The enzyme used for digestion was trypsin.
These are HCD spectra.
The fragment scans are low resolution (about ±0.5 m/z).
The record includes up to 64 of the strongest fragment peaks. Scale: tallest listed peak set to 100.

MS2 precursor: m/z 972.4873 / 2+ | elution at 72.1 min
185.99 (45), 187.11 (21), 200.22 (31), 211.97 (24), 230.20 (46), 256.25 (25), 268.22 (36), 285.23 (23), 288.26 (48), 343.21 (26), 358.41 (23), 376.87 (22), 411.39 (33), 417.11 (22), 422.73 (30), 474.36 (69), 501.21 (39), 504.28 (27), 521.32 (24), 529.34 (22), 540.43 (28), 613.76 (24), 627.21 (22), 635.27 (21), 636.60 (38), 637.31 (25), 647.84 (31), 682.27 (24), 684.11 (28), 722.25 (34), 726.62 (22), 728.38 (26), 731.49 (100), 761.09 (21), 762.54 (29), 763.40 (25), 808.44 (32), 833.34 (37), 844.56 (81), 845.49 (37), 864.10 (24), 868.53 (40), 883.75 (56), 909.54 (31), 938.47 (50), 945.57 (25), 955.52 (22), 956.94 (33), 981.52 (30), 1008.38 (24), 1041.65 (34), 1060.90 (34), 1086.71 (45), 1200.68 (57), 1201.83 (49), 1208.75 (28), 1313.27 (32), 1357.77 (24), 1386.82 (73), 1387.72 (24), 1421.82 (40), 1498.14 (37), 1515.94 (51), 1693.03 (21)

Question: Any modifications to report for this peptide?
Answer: No, none.

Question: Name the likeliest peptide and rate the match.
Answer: GSVGQESVNIELQEGELR
Assignment confidence: very high

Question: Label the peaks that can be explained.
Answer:
* 288.26 = y2+
* 474.36 = y4+
* 540.43 = b6-H2O+
* 731.49 = y6+
* 844.56 = y7+
* 845.49 = y7+ M+1
* 955.52 = y8-H2O+
* 1086.71 = y9+
* 1200.68 = y10+
* 1201.83 = y10+ M+1
* 1386.82 = y12+
* 1387.72 = y12+ M+1
* 1515.94 = y13+

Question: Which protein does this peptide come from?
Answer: Uncharacterized protein (DR_1748, Q9RTL2), residues 60 to 77.

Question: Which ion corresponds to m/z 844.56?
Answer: The ion y7+ gives the peak at m/z 844.56; it corresponds to the last 7 residues (LQEGELR), charge 1+.